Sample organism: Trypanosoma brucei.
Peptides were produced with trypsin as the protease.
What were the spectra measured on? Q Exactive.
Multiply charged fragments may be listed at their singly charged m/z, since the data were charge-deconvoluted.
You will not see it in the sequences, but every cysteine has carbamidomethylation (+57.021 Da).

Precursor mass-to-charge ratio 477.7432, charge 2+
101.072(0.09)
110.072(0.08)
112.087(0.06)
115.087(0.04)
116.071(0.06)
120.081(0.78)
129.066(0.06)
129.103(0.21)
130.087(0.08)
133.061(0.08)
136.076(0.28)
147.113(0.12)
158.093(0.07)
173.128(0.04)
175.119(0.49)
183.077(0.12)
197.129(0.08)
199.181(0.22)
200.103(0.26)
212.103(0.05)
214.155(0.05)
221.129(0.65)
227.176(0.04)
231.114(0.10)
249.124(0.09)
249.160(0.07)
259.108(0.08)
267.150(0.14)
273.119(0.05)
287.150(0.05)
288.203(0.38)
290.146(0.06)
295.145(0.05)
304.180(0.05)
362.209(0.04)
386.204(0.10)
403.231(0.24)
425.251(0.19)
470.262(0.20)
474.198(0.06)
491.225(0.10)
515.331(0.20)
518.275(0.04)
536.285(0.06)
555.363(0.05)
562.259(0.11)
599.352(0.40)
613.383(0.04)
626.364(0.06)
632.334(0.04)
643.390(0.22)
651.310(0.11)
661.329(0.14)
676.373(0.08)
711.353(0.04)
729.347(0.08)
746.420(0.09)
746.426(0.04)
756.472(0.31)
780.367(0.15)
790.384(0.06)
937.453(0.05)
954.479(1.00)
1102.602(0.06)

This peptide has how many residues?
7 residues.

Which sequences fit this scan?
FRDVFDR [98%]

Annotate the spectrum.
112.087	Imm-R-NH3
120.081	Imm-F
158.093	y_1-NH3
175.119	y_1
273.119	y_2-NH3
287.150	b_2-NH3
290.146	y_2
304.180	b_2
518.275	b_4
536.285	y_4
651.310	y_5
780.367	b_6
790.384	y_6-NH3
954.479	precursor

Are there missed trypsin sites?
The number of missed sites is 1: after R2.

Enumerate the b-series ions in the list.
b2, b4 and b6.